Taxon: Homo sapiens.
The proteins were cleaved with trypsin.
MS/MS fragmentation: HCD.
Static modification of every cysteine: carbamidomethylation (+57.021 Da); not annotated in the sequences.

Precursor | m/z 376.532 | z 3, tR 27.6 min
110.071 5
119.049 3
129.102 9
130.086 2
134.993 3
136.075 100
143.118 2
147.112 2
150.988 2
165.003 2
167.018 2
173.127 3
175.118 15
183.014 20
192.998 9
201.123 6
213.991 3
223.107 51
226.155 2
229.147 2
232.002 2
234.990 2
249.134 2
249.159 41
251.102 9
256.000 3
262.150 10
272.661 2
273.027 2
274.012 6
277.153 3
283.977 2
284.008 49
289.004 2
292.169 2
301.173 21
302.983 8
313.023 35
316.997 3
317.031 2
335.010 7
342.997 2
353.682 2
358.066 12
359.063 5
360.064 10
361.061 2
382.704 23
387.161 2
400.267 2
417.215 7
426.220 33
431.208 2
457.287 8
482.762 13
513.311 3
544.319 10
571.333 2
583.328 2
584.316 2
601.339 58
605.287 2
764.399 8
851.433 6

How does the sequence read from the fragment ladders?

The 3+ precursor at m/z 376.532 corresponds to a neutral mass of 1126.574 Da.

The y series is read from the C-terminus and starts from water plus a proton (19.018):
y1 175.118: +156.100 = R
y3 400.267: +225.149 = tentatively K + P, order unknown
y4 457.287: +57.020 = G
y5 544.319: +87.032 = S
y6 601.339: +57.020 = G
y7 764.399: +163.060 = Y
y8 851.433: +87.034 = S
Subtract the last y ion from the whole peptide (MH+): 276.15 = tentatively L/I + Y, order unknown

Combined: <276.15>SYGSG<225.149>R. These steps give only the mass of each gap.

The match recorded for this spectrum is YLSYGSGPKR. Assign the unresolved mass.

The gap of 276.15 is YL, calculated 276.147.
The gap of 225.149 is PK, calculated 225.148.
Total: 1126.577 Da calculated, 1126.574 Da from the precursor.

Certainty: 99%
Fragment annotation: 136.075 (imm(Y)); 601.339 (y6); 223.107 (internal-SY-CO); 249.159 (a2); 426.220 (y8++); 382.704 (y7++); 301.173 (y6++); 175.118 (y1); 482.762 (y9++); 544.319 (y5); 251.102 (internal-SY); 764.399 (y7); 457.287 (y4); 417.215 (y8-H2O++); 201.123 (internal-LS); 851.433 (y8); 277.153 (b2); 173.127 (internal-LS-CO); 584.316 (y6-NH3); 272.661 (y5++); 292.169 (y6-H2O++); 583.328 (y6-H2O); 400.267 (y3); 229.147 (y4++); 226.155 (internal-PK)